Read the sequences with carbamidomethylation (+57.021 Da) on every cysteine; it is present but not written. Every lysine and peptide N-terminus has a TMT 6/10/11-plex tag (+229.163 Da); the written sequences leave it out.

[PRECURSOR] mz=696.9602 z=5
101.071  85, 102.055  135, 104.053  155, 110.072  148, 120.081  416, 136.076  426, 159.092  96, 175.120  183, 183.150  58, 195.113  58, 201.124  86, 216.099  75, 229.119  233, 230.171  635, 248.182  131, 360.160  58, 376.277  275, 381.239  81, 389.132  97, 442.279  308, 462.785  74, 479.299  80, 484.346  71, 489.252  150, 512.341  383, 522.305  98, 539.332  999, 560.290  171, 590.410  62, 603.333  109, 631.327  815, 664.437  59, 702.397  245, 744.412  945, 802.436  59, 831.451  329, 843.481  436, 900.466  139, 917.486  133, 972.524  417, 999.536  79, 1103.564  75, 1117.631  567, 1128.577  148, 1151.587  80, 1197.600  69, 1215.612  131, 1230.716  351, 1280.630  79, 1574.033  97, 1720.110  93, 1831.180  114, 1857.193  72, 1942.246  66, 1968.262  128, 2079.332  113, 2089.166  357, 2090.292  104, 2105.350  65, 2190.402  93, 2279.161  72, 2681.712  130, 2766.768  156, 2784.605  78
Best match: SGDAAIVEMVPGKPMCVESFSQYPPLGR
Confidence: very high, 99%
Alternative assignments: none close
PTMs: only the fixed ones
Formula: C148[13C]8H248N36[15N]2O45S3
Calculated mass: 3479.7657 Da
Mass error: -0.3 ppm
Explained intensity: 65%
Bonds covered: 15 of 27
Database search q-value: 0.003
From protein: Elongation factor 1-alpha 2 (EEF1A2, Q05639)
Residues: 396-423
Taxon: Homo sapiens
Neutral mass: 3479.765 Da
Order not shown by the fragments: S1-D3, P11-V17, S19-F20, S21-Q22, P25-G27
Fragment assignments: y1 +R at 175.120; y4 +PLG at 442.279; y5 +P at 539.332; y6 +Y at 702.397; y8 +SQ at 917.486; y10 +SF at 1151.587; y11 +E at 1280.630; y18 at 2279.161; b3 +SGD at 489.252; b4 +A at 560.290; b5 +A at 631.327; b6 +I at 744.412; b7 +V at 843.481; b8 +E at 972.524; b9 +M at 1103.564; y5-NH3 at 522.305; y8-NH3 at 900.466; a5 at 603.333; internal-PP at 195.113; internal-VE-CO at 201.124; internal-SQ at 216.099; internal-VE at 229.119; internal-VEM at 360.160; internal-PMC at 389.132; internal-PGK at 512.341; imm. Q at 101.071; imm. E at 102.055; imm. M at 104.053; imm. F at 120.081; imm. Y at 136.076; tag ion at 230.171

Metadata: Sample organism: Homo sapiens. Human iPSC-derived alveolar epithelial type 2 cells (iAEC2s) engineered with a doxycycline-inducible oncogenic KRAS G12D cassette were used to model the earliest events of lung adenocarcinoma initiation. Dox-exposed and vehicle-exposed cells were compared by TMT-labelled deep proteomics and phosphoproteomics; all eight samples were pooled in one TMT set, so every run holds both conditions. Sample details: strain: iPSC line with NKX2-1 GFP and SFTPC tdTomato reporters; material: iPSC-derived alveolar epithelial type 2 cells; genotype: doxycycline-inducible KRAS G12D in AAVS1; extract: whole proteome; tmt mix: doxycycline vs vehicle. Proteolytic enzyme: trypsin. The peptides were measured on Q Exactive HF-X. Multiply charged fragments may be listed at their singly charged m/z, since the data were charge-deconvoluted.